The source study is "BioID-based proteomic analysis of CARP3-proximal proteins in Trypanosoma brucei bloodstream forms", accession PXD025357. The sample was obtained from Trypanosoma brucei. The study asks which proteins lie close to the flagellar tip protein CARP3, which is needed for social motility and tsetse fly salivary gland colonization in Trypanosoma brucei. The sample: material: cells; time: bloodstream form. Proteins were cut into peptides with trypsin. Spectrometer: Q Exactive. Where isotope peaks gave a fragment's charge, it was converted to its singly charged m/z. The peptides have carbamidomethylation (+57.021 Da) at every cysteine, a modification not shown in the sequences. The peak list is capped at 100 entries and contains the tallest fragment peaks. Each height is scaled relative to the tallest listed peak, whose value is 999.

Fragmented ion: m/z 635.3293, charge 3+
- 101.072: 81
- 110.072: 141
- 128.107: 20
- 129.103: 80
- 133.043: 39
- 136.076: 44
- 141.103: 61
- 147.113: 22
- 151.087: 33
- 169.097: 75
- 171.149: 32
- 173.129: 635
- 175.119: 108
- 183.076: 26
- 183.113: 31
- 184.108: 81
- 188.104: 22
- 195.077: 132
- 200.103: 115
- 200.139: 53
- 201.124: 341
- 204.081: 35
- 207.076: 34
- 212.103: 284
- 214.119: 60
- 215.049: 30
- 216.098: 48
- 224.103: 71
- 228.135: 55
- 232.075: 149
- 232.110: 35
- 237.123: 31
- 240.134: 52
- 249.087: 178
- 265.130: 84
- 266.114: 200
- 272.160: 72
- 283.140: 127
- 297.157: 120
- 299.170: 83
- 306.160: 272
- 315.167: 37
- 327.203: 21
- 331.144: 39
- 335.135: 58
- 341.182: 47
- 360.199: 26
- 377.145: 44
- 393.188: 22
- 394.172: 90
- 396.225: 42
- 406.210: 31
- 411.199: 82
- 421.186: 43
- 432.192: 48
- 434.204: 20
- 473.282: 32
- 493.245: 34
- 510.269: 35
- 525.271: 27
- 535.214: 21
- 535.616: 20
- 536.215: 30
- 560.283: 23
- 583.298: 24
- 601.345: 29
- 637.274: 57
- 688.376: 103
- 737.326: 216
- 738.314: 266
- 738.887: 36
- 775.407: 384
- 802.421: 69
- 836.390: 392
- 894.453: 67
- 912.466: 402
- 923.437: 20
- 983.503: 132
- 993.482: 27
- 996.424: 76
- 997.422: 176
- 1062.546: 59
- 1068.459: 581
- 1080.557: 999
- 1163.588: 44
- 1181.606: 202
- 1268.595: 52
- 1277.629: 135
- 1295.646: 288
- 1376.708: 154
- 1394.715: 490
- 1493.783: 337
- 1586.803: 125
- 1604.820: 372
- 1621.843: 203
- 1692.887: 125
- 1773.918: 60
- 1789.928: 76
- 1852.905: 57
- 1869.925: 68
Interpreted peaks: y10 = 1080.557; y13 = 1394.715; y8 = 912.466; y7 = 775.407; y15-NH3 = 1604.820; y14 = 1493.783; y12 = 1295.646; b2 = 212.103; y15 = 1621.843; y11 = 1181.606; b3-NH3 = 266.114; y13-H2O = 1376.708; imm. H = 110.072; y12-H2O = 1277.629; y9 = 983.503; b2-NH3 = 195.077; b3 = 283.140; y16 = 1692.887; internal-PAQ = 297.157; internal-AQ = 200.103; y1 = 175.119; y6 = 688.376; b4-NH3 = 394.172; b3-H2O = 265.130; internal-AQV = 299.170; b4 = 411.199; imm. Q = 101.072; a2 = 184.108; y17 = 1789.928; internal-PA = 169.097; y15-H2O 2+ = 802.421; y8-H2O = 894.453; internal-PA-CO = 141.103; internal-VN = 214.119; y10-H2O = 1062.546; internal-QV = 228.135; internal-QV-CO = 200.139; internal-NT = 216.098; y11-H2O = 1163.588; internal-PAQV = 396.225; internal-VNT = 315.167; y14-NH3 2+ = 738.887; b5 = 510.269; b5-NH3 = 493.245; y4 = 473.282; y5 = 601.345; y3 = 360.199; internal-NT-CO = 188.104; b4-H2O = 393.188; internal-QVV = 327.203
Assignment: NPAQVVNTPAHSSQLNAR
P(correct): 99%
Not ruled out: -
Formula: C79H130N28O27
Monoisotopic mass: 1902.9660 Da
Organism: Trypanosoma brucei